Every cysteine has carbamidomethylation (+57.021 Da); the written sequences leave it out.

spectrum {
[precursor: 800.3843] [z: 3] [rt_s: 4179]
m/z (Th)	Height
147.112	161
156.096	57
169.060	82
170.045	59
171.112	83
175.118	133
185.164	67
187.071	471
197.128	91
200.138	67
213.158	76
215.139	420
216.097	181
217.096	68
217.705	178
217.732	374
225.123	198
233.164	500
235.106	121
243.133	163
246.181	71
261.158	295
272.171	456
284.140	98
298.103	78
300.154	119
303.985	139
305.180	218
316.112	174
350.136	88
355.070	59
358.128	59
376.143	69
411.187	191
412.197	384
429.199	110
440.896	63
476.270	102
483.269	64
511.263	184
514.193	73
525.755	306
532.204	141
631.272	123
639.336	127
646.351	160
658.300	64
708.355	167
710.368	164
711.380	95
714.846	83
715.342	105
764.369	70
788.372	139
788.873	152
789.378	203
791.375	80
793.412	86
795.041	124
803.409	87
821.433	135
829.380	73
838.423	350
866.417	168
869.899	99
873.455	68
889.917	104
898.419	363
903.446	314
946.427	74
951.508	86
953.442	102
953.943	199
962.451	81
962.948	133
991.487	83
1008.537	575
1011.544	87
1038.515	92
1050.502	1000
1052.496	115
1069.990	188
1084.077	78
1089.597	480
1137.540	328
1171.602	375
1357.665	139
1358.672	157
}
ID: LFSQQGYFLQM(+15.99)HPDGTIDGTK (0.99)
Calculated mass: 2398.1263 Da
Share of listed intensity explained: 24%
Bond coverage: 10 of 20
Protein match: Fibroblast growth factor (FGF12, A0AAA9T5B4)
Protein positions: 165-185
What each peak is: 147.11: y1 +K, 305.18: y3 +GT, 903.45: y9, 658.30: y12(2+) +QM(+15.99)H, 714.85: y13(2+) +L, 788.37: y14(2+) +F, 869.90: y15(2+) +Y, 898.42: y16(2+) +G, 962.45: y17(2+) +Q, 1069.99: y19(2+) +SQ, 261.16: b2 +LF, 789.38: y8-NH3, 866.42: y16-CH4SO(2+), 889.92: y16-NH3(2+), 953.94: y17-NH3(2+), 953.44: b8-H2O, 788.87: b13-NH3(2+), 233.16: a2, 715.34: y13(2+)+i, 962.95: y17(2+)+i
Likely interfering peptide: ELGEYGLQAYTEVK [z=2] - 243.13: b2, 246.18: y2, 300.15: b3, 429.20: b4, 476.27: y4, 639.34: y5, 710.37: y6, 838.42: y7, 951.51: y8, 1008.54: y9, 1171.60: y10, 1357.67: y12

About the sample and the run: Sample origin: Bos taurus. Experimental condition: material: hypothalamic arcuate nucleus. The proteins underwent trypsin digestion. Tandem mass spectra were obtained on Q Exactive HF by means of HCD fragmentation.